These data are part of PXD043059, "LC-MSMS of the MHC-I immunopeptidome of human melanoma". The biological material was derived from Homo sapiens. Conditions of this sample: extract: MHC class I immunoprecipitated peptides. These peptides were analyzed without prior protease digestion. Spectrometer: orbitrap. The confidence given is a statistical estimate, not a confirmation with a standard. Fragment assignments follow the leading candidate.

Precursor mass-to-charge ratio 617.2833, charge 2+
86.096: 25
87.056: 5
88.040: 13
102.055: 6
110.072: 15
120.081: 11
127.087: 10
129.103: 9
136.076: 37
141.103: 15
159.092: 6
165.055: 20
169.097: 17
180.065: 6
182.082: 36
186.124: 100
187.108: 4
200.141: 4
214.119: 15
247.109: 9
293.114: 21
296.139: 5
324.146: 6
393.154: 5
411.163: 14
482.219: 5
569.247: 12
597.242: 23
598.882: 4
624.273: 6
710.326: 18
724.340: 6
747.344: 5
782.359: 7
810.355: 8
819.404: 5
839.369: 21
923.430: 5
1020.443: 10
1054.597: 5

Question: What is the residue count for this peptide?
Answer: The peptide has 10 residues.

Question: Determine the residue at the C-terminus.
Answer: Tyrosine, i.e. Y.

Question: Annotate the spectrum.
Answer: imm(L/I) = 86.10; a1 = 87.06; imm(D) = 88.04; imm(E) = 102.06; imm(H) = 110.07; imm(Y) = 136.08; imm(W) = 159.09; y1 = 182.08; a2 = 186.12; b2 = 214.12; y2-H2O = 293.11; internal HW = 324.15; internal DGTH = 411.16; internal GTHW = 482.22; b6 = 624.27; y5 = 747.34; a7 = 782.36; b7 = 810.36; b8 = 923.43; y8 = 1020.44

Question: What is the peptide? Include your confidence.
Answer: NVDGTHWLEY
Probability correct: 99%

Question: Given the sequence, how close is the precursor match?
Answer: The error is +4.7 ppm relative to the theoretical m/z of 617.2804.

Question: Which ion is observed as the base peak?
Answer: m/z 186.124 is due to a2, that is, the first 2 residues (NV), charge 1+, minus CO.

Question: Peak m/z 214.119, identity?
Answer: m/z 214.119 is identified as b2, representing the first 2 residues (NV), charge 1+.

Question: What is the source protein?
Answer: Phosphatidylinositol-3-phosphate phosphatase MTMR1 (MTMR1, Q13613), residues 403 to 412.